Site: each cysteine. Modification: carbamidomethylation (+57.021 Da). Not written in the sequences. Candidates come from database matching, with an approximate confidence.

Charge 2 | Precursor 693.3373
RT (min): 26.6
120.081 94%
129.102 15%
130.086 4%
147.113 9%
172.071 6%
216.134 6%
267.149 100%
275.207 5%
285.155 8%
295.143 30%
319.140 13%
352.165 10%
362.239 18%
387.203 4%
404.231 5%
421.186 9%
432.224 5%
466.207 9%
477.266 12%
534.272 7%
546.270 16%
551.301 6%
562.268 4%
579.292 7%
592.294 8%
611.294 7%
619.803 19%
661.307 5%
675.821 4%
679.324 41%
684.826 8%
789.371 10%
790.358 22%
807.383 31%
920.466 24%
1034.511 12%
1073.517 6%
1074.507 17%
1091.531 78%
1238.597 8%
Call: FFGNLQSDDSKK
Assignment confidence: 99%
Not ruled out: none
Modifications: none
Theoretical neutral mass: 1384.6623 Da
Mass error: -1.6 ppm
Cleavages seen: 11 of 11
Precursor neutral mass: 1384.660 Da
Stretches of unproven order: none
Peak assignments: 120.081 [imm F] | 129.102 [y1-H2O] | 130.086 [y1-NH3] | 147.113 [y1] | 172.071 [internal-GN] | 216.134 [internal-SK] | 267.149 [a2] | 275.207 [y2] | 285.155 [internal-GNL] | 295.143 [b2] | 319.140 [internal-FGN] | 352.165 [b3] | 362.239 [y3] | 432.224 [internal-FGNL] | 466.207 [b4] | 477.266 [y4] | 546.270 [y10 2+] | 562.268 [b5-NH3] | 579.292 [b5] | 592.294 [y5] | 611.294 [y11-NH3 2+] | 619.803 [y11 2+] | 679.324 [y6] | 684.826 [precursor-NH3 2+] | 789.371 [y7-H2O] | 790.358 [y7-NH3] | 807.383 [y7] | 920.466 [y8] | 1034.511 [y9] | 1073.517 [y10-H2O] | 1074.507 [y10-NH3] | 1091.531 [y10] | 1238.597 [y11]

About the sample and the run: Sample details: run type: standard. Fragmentation | HCD. The sample consists of synthetic peptides.